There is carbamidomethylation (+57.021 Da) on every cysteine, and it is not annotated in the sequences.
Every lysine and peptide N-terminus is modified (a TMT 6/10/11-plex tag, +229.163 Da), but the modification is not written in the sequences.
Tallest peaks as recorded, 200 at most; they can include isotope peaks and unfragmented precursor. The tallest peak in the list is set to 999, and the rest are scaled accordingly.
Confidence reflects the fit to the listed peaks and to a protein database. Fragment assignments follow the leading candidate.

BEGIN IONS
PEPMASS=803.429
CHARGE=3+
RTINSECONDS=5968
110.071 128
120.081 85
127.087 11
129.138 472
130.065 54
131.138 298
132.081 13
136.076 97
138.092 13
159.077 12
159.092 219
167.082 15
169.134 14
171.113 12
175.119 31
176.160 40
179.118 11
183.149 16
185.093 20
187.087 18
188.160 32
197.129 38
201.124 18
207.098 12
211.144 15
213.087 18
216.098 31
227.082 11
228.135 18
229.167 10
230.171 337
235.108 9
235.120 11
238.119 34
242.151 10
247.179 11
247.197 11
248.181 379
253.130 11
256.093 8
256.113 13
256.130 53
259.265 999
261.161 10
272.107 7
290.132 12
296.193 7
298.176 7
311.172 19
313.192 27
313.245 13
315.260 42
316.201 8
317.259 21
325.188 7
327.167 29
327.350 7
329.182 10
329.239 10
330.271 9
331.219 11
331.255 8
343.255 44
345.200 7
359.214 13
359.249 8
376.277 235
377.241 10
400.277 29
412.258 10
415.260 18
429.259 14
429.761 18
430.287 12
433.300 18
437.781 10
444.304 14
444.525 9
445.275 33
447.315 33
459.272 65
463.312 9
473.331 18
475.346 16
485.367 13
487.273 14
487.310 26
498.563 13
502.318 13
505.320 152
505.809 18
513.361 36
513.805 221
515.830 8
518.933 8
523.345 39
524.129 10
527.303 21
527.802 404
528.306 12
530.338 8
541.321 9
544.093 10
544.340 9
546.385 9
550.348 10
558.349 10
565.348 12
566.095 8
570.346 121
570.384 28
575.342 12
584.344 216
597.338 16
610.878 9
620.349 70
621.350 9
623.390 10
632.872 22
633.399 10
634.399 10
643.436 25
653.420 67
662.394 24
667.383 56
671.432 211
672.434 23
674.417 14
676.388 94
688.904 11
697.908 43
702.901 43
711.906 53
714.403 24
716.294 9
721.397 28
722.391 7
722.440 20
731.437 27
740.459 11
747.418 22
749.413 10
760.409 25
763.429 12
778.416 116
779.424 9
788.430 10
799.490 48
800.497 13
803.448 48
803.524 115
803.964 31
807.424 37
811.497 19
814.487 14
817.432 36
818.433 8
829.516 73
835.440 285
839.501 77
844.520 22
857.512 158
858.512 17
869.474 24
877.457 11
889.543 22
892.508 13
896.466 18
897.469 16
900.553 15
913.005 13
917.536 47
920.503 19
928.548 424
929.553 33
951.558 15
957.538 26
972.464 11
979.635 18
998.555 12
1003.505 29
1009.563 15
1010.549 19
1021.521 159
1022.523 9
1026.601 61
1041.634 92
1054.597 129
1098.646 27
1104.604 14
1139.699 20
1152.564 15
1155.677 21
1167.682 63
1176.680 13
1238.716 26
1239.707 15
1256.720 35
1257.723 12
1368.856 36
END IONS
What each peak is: y_1 (376.277); y_2 (505.320); y_3 (620.349); y_4 (721.397); y_5 (778.416); y_6 (835.440); y_7 (1021.521); y_8 (1152.564); b_1 (343.255); b_2 (400.277); b_3 (513.361); b_4 (570.384); b_5 (671.432); b_6 (857.512); b_7 (928.548); b_8 (1041.634); b_9 (1098.646); b_10 (1155.677); b_11 (1256.720); y_1-NH3 (359.249); y_2-H2O (487.310); y_5-H2O (760.409); y_6-H2O (817.432); y_7-H2O (1003.505); b_5-H2O (653.420); b_6-H2O (839.501); b_11-H2O (1238.716); a_1 (315.260); a_3 (485.367); a_5 (643.436); a_6 (829.516); a_7 (900.553); int(GGT) (216.098); int(GLG) (228.135); int(AIG) (242.151); int(GLGT) (329.182); imm. W (159.092); tag ion (230.171); reporter (129.138); reporter (131.138); y_3 isotope (621.350); b_5 isotope (672.434); y_5 isotope (779.424); y_6-H2O isotope (818.433); b_6 isotope (858.512); b_7 isotope (929.553); y_7 isotope (1022.523); b_11 isotope (1257.723)
Plausible peptides:
1) IGLGTWAIGGTMWGGTDEK 0.99
Calculated mass: 2407.2612 Da; Intensity explained: 43%; Bond coverage: 18 of 18; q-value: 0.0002; Stretches of unproven order: none

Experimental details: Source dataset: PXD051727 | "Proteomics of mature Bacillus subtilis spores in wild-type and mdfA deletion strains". Source species: Bacillus subtilis PY79. Experimental condition: strain: PY79; material: mature spores; extract: high pH reversed-phase peptide fraction; fraction: 7. Peptides were produced with trypsin as the protease. Run on Orbitrap Fusion.